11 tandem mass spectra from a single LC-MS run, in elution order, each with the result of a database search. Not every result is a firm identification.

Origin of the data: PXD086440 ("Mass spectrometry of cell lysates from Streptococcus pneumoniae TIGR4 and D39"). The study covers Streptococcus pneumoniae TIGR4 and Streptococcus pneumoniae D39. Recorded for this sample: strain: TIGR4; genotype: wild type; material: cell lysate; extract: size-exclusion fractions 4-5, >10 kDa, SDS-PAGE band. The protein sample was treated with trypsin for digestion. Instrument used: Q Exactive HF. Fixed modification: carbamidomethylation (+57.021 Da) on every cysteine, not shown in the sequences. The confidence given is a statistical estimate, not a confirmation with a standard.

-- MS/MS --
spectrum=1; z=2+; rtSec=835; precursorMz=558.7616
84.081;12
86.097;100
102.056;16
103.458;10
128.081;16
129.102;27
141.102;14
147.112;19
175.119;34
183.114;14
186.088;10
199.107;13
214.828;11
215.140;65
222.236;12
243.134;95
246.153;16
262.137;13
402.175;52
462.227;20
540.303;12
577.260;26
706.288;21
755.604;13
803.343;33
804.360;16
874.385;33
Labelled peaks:
175.119: y1
246.153: y2
462.227: y4
577.260: y5
706.288: y6
803.343: y7
402.175: y7^2
874.385: y8
243.134: b2
215.140: a2
86.097: immonium L/I
Suggested sequence: IEAPEDSEAR (99%)
Chemical formula: C45H73N13O20 | Order not fixed by the main ion series: I1-E2, S7-E8

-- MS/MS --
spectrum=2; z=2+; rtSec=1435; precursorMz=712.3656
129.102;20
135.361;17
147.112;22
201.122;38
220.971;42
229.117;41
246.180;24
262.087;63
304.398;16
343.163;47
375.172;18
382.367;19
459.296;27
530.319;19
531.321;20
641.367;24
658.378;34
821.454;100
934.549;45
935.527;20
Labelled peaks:
147.112: y1
246.180: y2
459.296: y5
530.319: y6
658.378: y7
821.454: y8
934.549: y9
229.117: b2
343.163: b3
129.102: y1-18
641.367: y7-17
201.122: a2
262.087: int(NM(ox))
Suggested sequence: VENM(ox)IYQAGGVVK (99%)
Chemical formula: C62H102N16O20S | Order not fixed by the main ion series: V1-E2, G9-V11

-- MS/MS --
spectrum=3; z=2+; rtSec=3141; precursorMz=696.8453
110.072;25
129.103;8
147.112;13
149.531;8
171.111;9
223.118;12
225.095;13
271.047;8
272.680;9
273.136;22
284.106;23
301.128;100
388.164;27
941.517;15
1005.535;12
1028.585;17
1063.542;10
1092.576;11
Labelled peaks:
147.112: y1
1005.535: y9
1092.576: y10
301.128: b2
388.164: b3
129.103: y1-18
273.136: a2
110.072: immonium H
Suggested sequence: YHSPAEM(ox)TSLLK (90%)
Chemical formula: C61H97N15O20S | Order not fixed by the main ion series: Y1-H2, P4-L11

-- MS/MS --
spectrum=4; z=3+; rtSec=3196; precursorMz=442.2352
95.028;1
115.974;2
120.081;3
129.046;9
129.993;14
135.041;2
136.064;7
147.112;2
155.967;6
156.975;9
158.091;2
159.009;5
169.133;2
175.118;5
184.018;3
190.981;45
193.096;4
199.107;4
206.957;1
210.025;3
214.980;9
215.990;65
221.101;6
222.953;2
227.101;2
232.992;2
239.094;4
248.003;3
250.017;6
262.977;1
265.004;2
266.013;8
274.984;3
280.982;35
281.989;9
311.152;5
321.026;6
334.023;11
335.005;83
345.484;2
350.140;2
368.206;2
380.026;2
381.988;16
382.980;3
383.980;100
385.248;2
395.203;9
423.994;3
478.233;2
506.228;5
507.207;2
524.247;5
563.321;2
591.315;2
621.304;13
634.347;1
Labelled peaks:
175.118: y1
395.203: y3
524.247: y4
621.304: y5
311.152: y5^2
591.315: b5
158.091: y1-17
506.228: y4-18
563.321: a5
Suggested sequence: LKGYEIPEYGR (90%)
Chemical formula: C61H93N15O18 | Order not fixed by the main ion series: L1-E5, Y9-G10

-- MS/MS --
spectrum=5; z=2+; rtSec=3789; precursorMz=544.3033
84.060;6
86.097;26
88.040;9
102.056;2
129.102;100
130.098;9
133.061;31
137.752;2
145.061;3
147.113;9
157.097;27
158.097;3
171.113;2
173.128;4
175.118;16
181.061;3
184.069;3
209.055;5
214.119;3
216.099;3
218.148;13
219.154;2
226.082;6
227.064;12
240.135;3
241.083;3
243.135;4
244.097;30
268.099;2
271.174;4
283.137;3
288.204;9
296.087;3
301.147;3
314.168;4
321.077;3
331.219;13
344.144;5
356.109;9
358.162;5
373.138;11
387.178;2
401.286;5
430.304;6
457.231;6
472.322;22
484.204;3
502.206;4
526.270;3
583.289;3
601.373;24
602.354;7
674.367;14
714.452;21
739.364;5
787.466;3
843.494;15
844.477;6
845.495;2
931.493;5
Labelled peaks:
147.113: y1
218.148: y2
430.304: y4
674.367: y6
787.466: y7
931.493: y9
157.097: b2
214.119: b3
301.147: b4
283.137: b4-18
739.364: b8-18
129.102: a2
344.144: int(EDV)
358.162: int(IED)
457.231: int(IEDV)
86.097: immonium L/I
88.040: immonium D
102.056: immonium E
Suggested sequence: GVGSIEDVIAK (99%)
Chemical formula: C47H82N12O17 | Order not fixed by the main ion series: G1-V2, E6-D7, V8-I9
Probably co-isolated: DQELEAIIR (2+), giving y1 175.118, y2 288.204, b3 373.138, y3 401.286, y4 472.322, y6 714.452, y7 843.494

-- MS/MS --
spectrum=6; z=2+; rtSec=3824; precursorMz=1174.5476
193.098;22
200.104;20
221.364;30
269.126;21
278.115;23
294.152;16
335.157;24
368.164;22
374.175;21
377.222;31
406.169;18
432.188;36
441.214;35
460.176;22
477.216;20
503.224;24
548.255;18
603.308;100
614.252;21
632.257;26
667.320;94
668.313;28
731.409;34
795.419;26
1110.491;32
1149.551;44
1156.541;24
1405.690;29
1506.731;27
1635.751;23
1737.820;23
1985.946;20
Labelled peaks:
294.152: y2
667.320: y5
795.419: y6
1985.946: y17
200.104: b3
477.216: b5
548.255: b6
377.222: y3-64
374.175: int(PEF)
Suggested sequence: AAGYNATETGFNDLQKPEFM(ox)K (90%)
Chemical formula: C103H154N26O35S | Order not fixed by the main ion series: A1-G3, T7-Q15, P17-F19, M20-K21

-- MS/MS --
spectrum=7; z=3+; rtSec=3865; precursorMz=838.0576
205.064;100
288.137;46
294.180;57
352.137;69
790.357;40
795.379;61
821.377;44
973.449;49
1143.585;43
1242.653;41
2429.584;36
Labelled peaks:
294.180: y2
1143.585: y10
1242.653: y11
205.064: b2
352.137: b3
288.137: b3-64
Suggested sequence: M(ox)GFEVEASHHEVAVGQHEIDFK (60%)

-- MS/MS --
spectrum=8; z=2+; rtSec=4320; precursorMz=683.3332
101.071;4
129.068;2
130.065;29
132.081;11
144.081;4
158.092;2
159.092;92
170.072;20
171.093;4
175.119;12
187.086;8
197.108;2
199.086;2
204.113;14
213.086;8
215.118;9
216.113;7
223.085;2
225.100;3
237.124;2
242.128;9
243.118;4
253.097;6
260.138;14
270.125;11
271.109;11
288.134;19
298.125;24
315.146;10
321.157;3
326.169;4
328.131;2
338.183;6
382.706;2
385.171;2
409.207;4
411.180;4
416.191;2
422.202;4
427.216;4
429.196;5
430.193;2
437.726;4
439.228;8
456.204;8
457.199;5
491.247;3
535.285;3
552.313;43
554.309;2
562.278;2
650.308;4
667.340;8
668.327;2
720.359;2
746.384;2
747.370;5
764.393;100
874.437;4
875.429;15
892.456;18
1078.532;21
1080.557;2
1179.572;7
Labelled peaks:
175.119: y1
338.183: y2
439.228: y3
552.313: y4
667.340: y5
764.393: y6
892.456: y7
1078.532: y8
1179.572: y9
288.134: b2
158.092: y1-17
321.157: y2-17
422.202: y3-17
535.285: y4-17
650.308: y5-17
746.384: y6-18
747.370: y6-17
874.437: y7-18
875.429: y7-17
437.726: y7-18^2
270.125: b2-18
456.204: b3-18
260.138: a2
213.086: int(PD)
315.146: int(WQ)
326.169: int(PDI)
416.191: int(TWQ)
427.216: int(PDIT)
101.071: immonium Q
159.092: immonium W
Suggested sequence: WTWQPDITYR (99%)
Chemical formula: C65H88N16O17 | Order not fixed by the main ion series: none

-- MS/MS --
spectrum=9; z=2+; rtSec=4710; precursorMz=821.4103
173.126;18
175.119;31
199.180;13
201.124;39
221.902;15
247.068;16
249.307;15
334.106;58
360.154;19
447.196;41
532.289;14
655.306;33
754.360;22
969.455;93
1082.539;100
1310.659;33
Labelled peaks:
175.119: y1
655.306: y5
754.360: y6
969.455: y8
1082.539: y9
1310.659: y11
201.124: b2
447.196: b4
173.126: a2
334.106: int(SMD)
Suggested sequence: ISMDILSQVSETYR (99%)
Chemical formula: C70H116N18O25S | Order not fixed by the main ion series: I1-S2, S7-Q8, S10-Y13

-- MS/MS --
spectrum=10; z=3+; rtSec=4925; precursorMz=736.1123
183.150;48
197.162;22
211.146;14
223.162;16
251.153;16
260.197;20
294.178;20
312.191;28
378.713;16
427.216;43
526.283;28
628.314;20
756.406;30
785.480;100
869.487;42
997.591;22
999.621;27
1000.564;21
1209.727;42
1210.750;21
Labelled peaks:
260.197: y2
785.480: y7
999.621: y9
1209.727: y11
756.406: b6
378.713: b6^2
869.487: b7
997.591: b8
183.150: int(PI-28)
211.146: int(PI)
251.153: int(HL)
312.191: int(PIT)
Suggested sequence: KLETFHLKPITIPSELVLK (90%)
Chemical formula: C105H176N24O27 | Order not fixed by the main ion series: K1-H6, P9-I10, T11-I12, P13-V17, L18-K19

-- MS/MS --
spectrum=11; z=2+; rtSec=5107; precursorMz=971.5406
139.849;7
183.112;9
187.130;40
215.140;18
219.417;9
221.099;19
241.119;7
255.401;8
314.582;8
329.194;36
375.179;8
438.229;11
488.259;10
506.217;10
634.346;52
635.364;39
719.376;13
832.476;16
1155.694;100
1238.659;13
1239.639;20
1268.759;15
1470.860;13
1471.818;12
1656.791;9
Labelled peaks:
329.194: y3
719.376: y6
832.476: y7
1155.694: y10
1268.759: y11
1470.860: y13
215.140: b2
Suggested sequence: TIADASDLPIIIYNIPGR (90%)
Chemical formula: C88H144N22O27 | Order not fixed by the main ion series: T1-I2, A3-A5, S6-D7, P9-I11, Y13-I15, P16-R18